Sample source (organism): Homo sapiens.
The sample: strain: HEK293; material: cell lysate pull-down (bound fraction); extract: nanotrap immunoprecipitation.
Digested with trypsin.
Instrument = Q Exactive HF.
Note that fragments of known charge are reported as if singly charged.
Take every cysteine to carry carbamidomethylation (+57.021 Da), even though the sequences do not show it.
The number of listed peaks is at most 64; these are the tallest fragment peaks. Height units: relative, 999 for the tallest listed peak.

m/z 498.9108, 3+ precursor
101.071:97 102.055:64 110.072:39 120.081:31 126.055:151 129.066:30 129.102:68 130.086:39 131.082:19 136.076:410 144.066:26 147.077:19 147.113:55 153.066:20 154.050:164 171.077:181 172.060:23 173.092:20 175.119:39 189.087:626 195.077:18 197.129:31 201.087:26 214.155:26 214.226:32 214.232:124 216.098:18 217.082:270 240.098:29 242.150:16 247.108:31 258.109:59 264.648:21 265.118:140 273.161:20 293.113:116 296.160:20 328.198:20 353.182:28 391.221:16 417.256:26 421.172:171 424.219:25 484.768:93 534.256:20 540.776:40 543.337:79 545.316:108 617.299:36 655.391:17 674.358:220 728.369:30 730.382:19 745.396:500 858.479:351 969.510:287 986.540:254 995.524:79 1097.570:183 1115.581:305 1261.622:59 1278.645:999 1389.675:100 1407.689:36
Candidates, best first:
* SQ(deam)YEQLAEQNRK (prob. 0.95)
Calculated mass: 1493.7110 Da; Error: -0.3 ppm; Matched intensity: 81%; Cleavages seen: 10 of 11; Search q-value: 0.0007
Matched peaks:
m/z 1278.645: y10
m/z 189.087: a2
m/z 745.396: y6
m/z 136.076: imm Y
m/z 858.479: y7
m/z 1115.581: y9
m/z 969.510: y8-17
m/z 217.082: b2
m/z 986.540: y8
m/z 674.358: y5
m/z 1097.570: y9-18
m/z 421.172: int YEQ
m/z 265.118: int Q(deam)Y-28
m/z 293.113: int Q(deam)Y
m/z 545.316: y4
m/z 1389.675: y11-18
m/z 101.071: imm Q
m/z 484.768: y8-18^2
m/z 129.102: y1-18
m/z 102.055: imm E
m/z 1261.622: y10-17
m/z 258.109: int EQ
m/z 147.113: y1
m/z 130.086: y1-17
m/z 1407.689: y11
m/z 728.369: y6-17
m/z 240.098: int EQ-18
m/z 417.256: y3
m/z 201.087: int AE
m/z 214.155: int QL-28
m/z 264.648: y4-17^2
m/z 273.161: y4^2
m/z 173.092: int AE-28
m/z 534.256: int YEQL
m/z 242.150: int QL